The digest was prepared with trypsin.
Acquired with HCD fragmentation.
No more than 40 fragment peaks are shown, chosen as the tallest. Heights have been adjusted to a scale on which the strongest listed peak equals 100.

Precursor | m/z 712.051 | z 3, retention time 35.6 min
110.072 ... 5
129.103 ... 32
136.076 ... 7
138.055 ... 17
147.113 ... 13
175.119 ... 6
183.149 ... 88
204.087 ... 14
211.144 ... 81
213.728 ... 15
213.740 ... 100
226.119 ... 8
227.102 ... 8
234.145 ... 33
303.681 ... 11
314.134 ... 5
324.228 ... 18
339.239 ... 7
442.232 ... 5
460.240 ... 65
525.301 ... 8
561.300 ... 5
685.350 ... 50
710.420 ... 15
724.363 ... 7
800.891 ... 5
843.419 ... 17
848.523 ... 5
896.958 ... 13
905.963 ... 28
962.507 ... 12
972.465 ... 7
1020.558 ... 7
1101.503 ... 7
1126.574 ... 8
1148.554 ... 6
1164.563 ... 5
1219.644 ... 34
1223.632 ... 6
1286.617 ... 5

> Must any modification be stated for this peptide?
No, nothing to report.

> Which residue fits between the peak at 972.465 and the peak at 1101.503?
The spacing comes out at 129.038. That corresponds to glutamate (E), residue mass 129.043.

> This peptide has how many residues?
The peptide has 20 residues.

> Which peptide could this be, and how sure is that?
LPLPLKADGKEEGTPQPESK - very high

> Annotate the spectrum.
[(147.113, "y1"), (234.145, "y2"), (460.240, "y4"), (685.350, "y6"), (843.419, "y8"), (972.465, "y9"), (1101.503, "y10"), (1286.617, "y12"), (800.891, "y15²⁺"), (905.963, "y17²⁺"), (962.507, "y18²⁺"), (211.144, "b2"), (324.228, "b3"), (848.523, "b8"), (129.103, "y1-H2O"), (442.232, "y4-H2O"), (896.958, "y17-H2O²⁺"), (183.149, "a2"), (226.119, "int(PQ)"), (227.102, "int(PE)"), (314.134, "int(PES)"), (339.239, "int(PLK)"), (525.301, "int(PLKAD)")]

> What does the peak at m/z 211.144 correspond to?
mz=211.144; ion=b2; description=the first 2 residues (LP), charge 1+